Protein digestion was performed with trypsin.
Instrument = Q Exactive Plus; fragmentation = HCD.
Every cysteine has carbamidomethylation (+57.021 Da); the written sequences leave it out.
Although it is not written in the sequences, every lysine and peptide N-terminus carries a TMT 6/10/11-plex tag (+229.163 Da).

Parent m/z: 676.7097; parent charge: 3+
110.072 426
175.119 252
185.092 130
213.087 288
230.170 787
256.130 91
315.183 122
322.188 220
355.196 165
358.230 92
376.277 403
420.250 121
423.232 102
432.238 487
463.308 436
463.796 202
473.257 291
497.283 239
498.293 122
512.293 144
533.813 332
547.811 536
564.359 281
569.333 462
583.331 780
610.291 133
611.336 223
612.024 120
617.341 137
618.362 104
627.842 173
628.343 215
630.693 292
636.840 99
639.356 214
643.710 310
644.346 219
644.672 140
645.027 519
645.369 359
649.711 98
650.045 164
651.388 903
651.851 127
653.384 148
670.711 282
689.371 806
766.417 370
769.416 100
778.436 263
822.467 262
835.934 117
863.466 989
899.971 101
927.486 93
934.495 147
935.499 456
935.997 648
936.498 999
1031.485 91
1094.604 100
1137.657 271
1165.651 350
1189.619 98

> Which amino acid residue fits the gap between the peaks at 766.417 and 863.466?
The spacing of 97.049 matches proline (P), whose residue mass is 97.053.

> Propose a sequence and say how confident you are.
QDRPLPSAAPDSTSK (confidence 0.99)

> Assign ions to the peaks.
376.277 → y1+
463.308 → y2+
564.359 → y3+
651.388 → y4+
766.417 → y5+
863.466 → y6+
432.238 → y6++
934.495 → y7+
1189.619 → y10+
651.851 → y11++
778.436 → y13++
358.230 → b1+
473.257 → b2+
315.183 → b3++
420.250 → b5++
512.293 → b7++
1094.604 → b8+
547.811 → b8++
1165.651 → b9+
583.331 → b9++
689.371 → b11++
423.232 → y6-H2O++
355.196 → b4-NH3++
822.467 → b5-NH3+
1137.657 → a9+
670.711 → parent-H2O+++
185.092 → int(PS)
213.087 → int(PD)
256.130 → int(PSA)
230.170 → intact tag

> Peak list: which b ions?
b1, b2, b3, b5, b7, b8, b9 and b11.

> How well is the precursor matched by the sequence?
Error +1.0 ppm vs. calculated m/z 676.7090.